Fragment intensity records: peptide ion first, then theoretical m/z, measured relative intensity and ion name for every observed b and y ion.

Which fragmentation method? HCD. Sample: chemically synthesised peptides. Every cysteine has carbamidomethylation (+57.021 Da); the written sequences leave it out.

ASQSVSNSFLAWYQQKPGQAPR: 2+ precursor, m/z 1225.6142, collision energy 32
272.172 = 130 y2+
287.135 = 40 b3+
343.209 = 90 y3+
374.167 = 80 b4+
471.267 = 30 y4+
473.235 = 30 b5+
528.289 = 40 y5+
560.267 = 40 b6+
625.342 = 999 y6+
753.437 = 220 y7+
761.342 = 40 b8+
881.495 = 120 y8+
888.963 = 30 y15++
989.500 = 40 y17++
1009.554 = 200 y9+
1092.532 = 30 b11+
1172.617 = 430 y10+
1358.696 = 360 y11+
1429.734 = 430 y12+
1542.818 = 200 y13+
1689.886 = 100 y14+
1776.918 = 80 y15+
1890.961 = 30 y16+
1977.993 = 70 y17+

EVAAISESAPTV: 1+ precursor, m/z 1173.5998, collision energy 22
300.155 = 13 b3+
316.187 = 303 y3+
371.193 = 152 b4+
387.224 = 63 y4+
474.256 = 25 y5+
484.277 = 341 b5+
571.309 = 126 b6+
603.298 = 63 y6+
690.330 = 253 y7+
700.351 = 253 b7+
787.383 = 354 b8+
803.415 = 51 y8+
858.420 = 999 b9+
874.452 = 38 y9+
945.489 = 25 y10+
955.473 = 38 b10+
1056.521 = 51 b11+

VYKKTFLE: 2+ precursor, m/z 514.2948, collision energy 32
148.060 = 400 y1+
261.145 = 200 y2+
263.139 = 130 b2+
383.229 = 70 y6++
391.234 = 60 b3+
440.768 = 60 b7++
464.761 = 679 y7++
620.377 = 40 b5+
637.356 = 350 y5+
765.451 = 999 y6+
767.445 = 90 b6+
880.529 = 80 b7+
928.514 = 410 y7+

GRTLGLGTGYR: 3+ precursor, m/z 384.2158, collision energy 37
158.092 = 190 b3++
175.119 = 390 y1+
198.106 = 20 y3++
214.130 = 190 b2+
248.629 = 10 y4++
315.178 = 210 b3+
338.182 = 140 y2+
395.204 = 589 y3+
428.262 = 80 b4+
485.283 = 999 b5+
496.251 = 150 y4+
553.273 = 430 y5+
598.367 = 40 b6+
655.389 = 60 b7+
666.357 = 10 y6+

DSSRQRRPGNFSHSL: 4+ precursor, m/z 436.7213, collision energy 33
110.071 = 999 immonium H
132.102 = 330 y1+
203.066 = 20 b2+
219.134 = 440 y2+
296.158 = 30 b7+++
356.193 = 20 y3+
385.531 = 50 b10+++
434.553 = 90 b11+++
443.225 = 40 y4+
443.734 = 30 b7++
463.564 = 609 b12+++
509.250 = 450 b13+++
520.771 = 20 b9++
538.261 = 200 b14+++
577.792 = 20 b10++
585.810 = 20 y10++
590.293 = 10 y5+
651.327 = 40 b11++
694.843 = 100 b12++

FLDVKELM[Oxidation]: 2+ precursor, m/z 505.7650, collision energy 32
166.053 = 270 y1+
261.160 = 210 b2+
279.137 = 130 y2+
376.187 = 150 b3+
408.180 = 60 y3+
536.275 = 420 y4+
635.343 = 310 y5+
750.370 = 999 y6+
863.454 = 230 y7+

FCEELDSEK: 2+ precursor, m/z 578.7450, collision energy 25
147.113 = 30 y1+
276.155 = 20 y2+
308.106 = 440 b2+
363.187 = 90 y3+
437.149 = 80 b3+
478.214 = 90 y4+
505.211 = 360 y8++
566.192 = 40 b4+
591.298 = 120 y5+
679.276 = 10 b5+
720.341 = 230 y6+
794.303 = 20 b6+
849.384 = 999 y7+
1009.414 = 260 y8+

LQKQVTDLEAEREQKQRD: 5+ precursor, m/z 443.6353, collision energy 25
134.045 = 46 y1+
209.606 = 12 y3++
242.150 = 197 b2+
249.655 = 35 b4++
273.653 = 12 y4++
290.146 = 23 y2+
299.190 = 58 b5++
320.505 = 46 y7+++
337.683 = 93 y5++
349.713 = 46 b6++
370.245 = 46 b3+
387.199 = 174 y9+++
407.227 = 116 b7++
418.204 = 128 y3+
430.213 = 174 y10+++
463.769 = 35 b8++
467.908 = 476 y11+++
480.254 = 81 y7++
498.303 = 163 b4+
506.250 = 581 y12+++
514.270 = 46 b13+++
539.932 = 732 y13+++
544.776 = 209 y8++
546.299 = 46 y4+
572.955 = 93 y14+++
580.294 = 999 y9++
597.372 = 35 b5+
615.641 = 35 y15+++
644.816 = 976 y10++
658.340 = 23 y16+++
701.358 = 360 y11++
758.871 = 244 y12++
809.395 = 81 y13++
813.446 = 23 b7+

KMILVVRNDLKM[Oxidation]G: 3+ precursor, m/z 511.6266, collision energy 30
223.075 = 659 y2+
260.143 = 128 b2+
351.170 = 191 y3+
373.227 = 106 b3+
464.254 = 191 y4+
474.750 = 64 y8++
486.311 = 64 b4+
524.284 = 170 y9++
535.313 = 191 b9++
580.826 = 595 y10++
637.368 = 893 y11++
655.902 = 404 b11++
702.889 = 999 y12++
849.425 = 43 y7+
948.493 = 106 y8+
1047.562 = 106 y9+
1160.646 = 64 y10+
1182.703 = 213 b10+